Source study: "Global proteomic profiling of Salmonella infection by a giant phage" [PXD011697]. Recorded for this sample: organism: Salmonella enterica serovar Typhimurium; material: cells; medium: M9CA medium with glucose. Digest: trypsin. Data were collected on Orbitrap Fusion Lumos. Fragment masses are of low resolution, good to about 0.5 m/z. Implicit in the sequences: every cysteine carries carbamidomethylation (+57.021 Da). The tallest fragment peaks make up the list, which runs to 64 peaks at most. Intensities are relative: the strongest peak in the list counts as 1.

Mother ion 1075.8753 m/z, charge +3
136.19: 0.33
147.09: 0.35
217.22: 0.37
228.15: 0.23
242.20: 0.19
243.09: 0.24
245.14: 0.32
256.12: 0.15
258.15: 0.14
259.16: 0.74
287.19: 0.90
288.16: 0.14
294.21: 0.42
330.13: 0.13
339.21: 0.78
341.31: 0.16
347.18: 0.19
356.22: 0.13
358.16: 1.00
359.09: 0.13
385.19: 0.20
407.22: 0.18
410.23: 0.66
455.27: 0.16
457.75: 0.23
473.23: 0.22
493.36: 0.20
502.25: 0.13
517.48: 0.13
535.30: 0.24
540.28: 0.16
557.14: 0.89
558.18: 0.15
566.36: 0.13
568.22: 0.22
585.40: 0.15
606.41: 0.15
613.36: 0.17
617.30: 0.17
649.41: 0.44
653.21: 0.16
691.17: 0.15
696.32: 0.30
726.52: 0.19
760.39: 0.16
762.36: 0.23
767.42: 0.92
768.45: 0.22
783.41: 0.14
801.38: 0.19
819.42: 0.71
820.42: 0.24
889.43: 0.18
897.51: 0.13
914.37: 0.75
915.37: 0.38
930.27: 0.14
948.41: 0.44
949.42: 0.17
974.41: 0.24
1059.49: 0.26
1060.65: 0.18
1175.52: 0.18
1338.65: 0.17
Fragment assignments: 147.09 y1 +K | 294.21 y2 +F | 407.22 y3 +L | 535.30 y4 +Q | 649.41 y5 +N | 762.36 y6 +L | 819.42 y7 +G | 410.23 y7^2 | 948.41 y8 +E | 1175.52 y10 +VQ | 1338.65 y11 +Y | 287.19 b2 +(+26)-LF | 358.16 b3 +A | 455.27 b4 +P | 228.15 b4^2 | 568.22 b5 +L | 696.32 b6 +Q | 767.42 b7 +A | 914.37 b8 +M(ox) | 801.38 y7-H2O | 1059.49 y9-NH3 | 897.51 b8-NH3 | 259.16 a2 | 330.13 a3 | 136.19 imm(Y) | 359.09 b3 M+1 | 768.45 b7 M+1 | 820.42 y7 M+1 | 915.37 b8 M+1 | 949.42 y8 M+1 | 1060.65 y9-NH3 M+1
Candidates, best first:
* (+26)-LFAPLQAM(ox)PFIDGTEVDYVQEGLNQLFK: good
Modified residues: an acetaldehyde adduct on the N-terminus and oxidation on M8 | Monoisotopic mass: 3224.6104 Da | Backbone bonds with an ion: 17 of 27 | Order not shown by the fragments: L1-F2, P9-D17, V19-Q20